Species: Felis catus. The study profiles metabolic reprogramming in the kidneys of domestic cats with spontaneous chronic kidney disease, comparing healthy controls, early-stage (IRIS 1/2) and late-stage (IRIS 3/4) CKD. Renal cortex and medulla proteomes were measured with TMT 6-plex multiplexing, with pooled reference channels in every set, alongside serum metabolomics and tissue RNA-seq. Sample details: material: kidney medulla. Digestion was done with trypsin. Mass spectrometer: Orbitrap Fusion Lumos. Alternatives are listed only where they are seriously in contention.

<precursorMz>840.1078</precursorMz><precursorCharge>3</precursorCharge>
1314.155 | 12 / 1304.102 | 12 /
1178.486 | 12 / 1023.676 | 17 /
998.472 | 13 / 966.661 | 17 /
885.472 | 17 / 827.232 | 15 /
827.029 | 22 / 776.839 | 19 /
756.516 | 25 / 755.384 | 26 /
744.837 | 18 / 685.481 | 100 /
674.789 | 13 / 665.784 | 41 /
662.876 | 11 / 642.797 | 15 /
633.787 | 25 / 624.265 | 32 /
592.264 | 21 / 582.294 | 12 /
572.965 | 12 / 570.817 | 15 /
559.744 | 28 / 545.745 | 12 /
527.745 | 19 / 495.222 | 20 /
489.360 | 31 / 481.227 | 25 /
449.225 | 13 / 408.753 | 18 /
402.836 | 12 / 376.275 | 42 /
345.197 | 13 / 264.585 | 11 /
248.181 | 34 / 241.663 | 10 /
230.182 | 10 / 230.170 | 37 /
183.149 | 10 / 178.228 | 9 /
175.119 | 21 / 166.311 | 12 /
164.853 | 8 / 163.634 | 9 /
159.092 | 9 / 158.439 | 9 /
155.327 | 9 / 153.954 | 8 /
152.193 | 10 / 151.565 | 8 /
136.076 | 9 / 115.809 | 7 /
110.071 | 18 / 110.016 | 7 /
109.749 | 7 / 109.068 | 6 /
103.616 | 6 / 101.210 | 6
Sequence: [TMT6plex]-DM[Oxidation]LC[Carbamidomethyl]SHEETFGPLAPVIK[TMT6plex] [0.99]
PTMs: a TMT 6/10/11-plex tag on the N-terminus, oxidation on M2, carbamidomethylation on C4 and a TMT 6/10/11-plex tag on K18
Precursor mass error: +0.1 ppm
Intensity explained: 43%
Protein match: Succinate-semialdehyde dehydrogenase (ALDH5A1, A0ABI7ZDB1)
Location: 419-436
Order not shown by the fragments: M2-H6, P12-L13, P15-V16
Fragment assignments:
110.07 → imm(H)
230.17 → intact tag
345.20 → b1
376.28 → y1
489.36 → y2
495.22 → b6++
559.74 → b7++
624.27 → b8++
665.78 → b9-H2O++
674.79 → b9++
685.48 → y4
756.52 → y5
776.84 → b11++
966.66 → y7
1023.68 → y8